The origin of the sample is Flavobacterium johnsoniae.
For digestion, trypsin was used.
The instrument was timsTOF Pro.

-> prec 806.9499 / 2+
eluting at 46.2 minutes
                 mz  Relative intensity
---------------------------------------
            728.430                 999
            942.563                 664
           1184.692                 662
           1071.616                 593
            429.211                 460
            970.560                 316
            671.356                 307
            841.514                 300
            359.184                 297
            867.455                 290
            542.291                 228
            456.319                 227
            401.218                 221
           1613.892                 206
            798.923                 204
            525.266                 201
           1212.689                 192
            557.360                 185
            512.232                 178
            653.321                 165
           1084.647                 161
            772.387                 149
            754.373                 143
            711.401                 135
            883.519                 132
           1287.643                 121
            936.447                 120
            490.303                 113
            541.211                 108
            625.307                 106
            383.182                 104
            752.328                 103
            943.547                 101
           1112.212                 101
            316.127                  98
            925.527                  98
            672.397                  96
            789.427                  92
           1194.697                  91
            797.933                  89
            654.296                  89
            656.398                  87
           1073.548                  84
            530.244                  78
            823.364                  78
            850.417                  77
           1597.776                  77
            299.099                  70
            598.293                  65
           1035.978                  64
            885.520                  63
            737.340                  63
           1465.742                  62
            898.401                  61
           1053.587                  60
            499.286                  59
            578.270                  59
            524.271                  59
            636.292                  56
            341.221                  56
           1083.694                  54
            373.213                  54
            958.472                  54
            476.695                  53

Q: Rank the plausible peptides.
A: SNNILETIGNTPLVK
P(correct): 99%
Competing matches: none close

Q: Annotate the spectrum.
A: 299.099 -> b3-NH3; 316.127 -> b3; 341.221 -> internal NIL; 401.218 -> a4; 429.211 -> b4; 456.319 -> y4; 525.266 -> b5-NH3; 542.291 -> b5; 557.360 -> y5; 653.321 -> b6-H2O; 711.401 -> y7-NH3; 728.430 -> y7; 754.373 -> b7-H2O; 772.387 -> b7; 797.933 -> parent-H2O++; 841.514 -> y8; 867.455 -> b8-H2O; 925.527 -> y9-NH3; 942.563 -> y9; 1053.587 -> y10-H2O; 1071.616 -> y10; 1184.692 -> y11

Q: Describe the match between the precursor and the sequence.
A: Using the theoretical m/z of 806.9489, one obtains an error of +1.3 ppm.

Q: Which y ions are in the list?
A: y4, y5, y7, y8, y9, y10 and y11.